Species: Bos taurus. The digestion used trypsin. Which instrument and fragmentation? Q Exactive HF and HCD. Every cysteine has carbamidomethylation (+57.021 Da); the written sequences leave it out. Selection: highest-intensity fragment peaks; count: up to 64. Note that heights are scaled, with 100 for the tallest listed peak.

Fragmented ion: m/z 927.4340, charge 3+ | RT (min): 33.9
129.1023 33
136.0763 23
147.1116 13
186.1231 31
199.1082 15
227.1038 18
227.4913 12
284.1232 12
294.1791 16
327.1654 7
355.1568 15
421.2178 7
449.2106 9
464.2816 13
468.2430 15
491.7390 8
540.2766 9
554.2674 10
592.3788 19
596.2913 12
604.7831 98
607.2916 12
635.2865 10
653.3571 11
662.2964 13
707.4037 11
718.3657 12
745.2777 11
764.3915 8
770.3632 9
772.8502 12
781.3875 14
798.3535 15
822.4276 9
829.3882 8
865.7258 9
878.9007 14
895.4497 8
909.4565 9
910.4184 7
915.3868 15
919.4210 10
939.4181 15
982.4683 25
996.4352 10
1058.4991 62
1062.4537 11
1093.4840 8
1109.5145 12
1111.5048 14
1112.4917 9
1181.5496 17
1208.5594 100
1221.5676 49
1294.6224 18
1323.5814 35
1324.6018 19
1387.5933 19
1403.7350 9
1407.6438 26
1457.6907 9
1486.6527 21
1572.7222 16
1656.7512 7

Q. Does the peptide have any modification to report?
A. No reportable modification.

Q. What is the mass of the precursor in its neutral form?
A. M = (m/z − 1.00728) × 3 = 2779.280 Da.

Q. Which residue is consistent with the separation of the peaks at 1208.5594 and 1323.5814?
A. Observed difference: 115.0220. Matching residue: aspartate (D). Residue mass: 115.0269.

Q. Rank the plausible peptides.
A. GKPEGAIQNNDGLYDPECDDKGLFK (0.99)

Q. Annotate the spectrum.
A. 147.1116 -> y1+, 294.1791 -> y2+, 464.2816 -> y4+, 592.3788 -> y5+, 707.4037 -> y6+, 822.4276 -> y7+, 982.4683 -> y8+, 491.7390 -> y8++, 1111.5048 -> y9+, 1208.5594 -> y10+, 604.7831 -> y10++, 1323.5814 -> y11+, 662.2964 -> y11++, 1486.6527 -> y12+, 1656.7512 -> y14+, 865.7258 -> y23+++, 186.1231 -> b2+, 540.2766 -> b6+, 653.3571 -> b7+, 895.4497 -> b9+, 1181.5496 -> b12+, 1294.6224 -> b13+, 1457.6907 -> b14+, 1572.7222 -> b15+, 129.1023 -> y1-H2O+, 1093.4840 -> y9-H2O+, 1112.4917 -> y19-NH3++, 764.3915 -> b8-NH3+, 199.1082 -> PE-CO internal, 227.1038 -> PE internal, 284.1232 -> PEG internal, 355.1568 -> PEGA internal, 468.2430 -> PEGAI internal, 745.2777 -> PECDDK internal, 136.0763 -> imm Y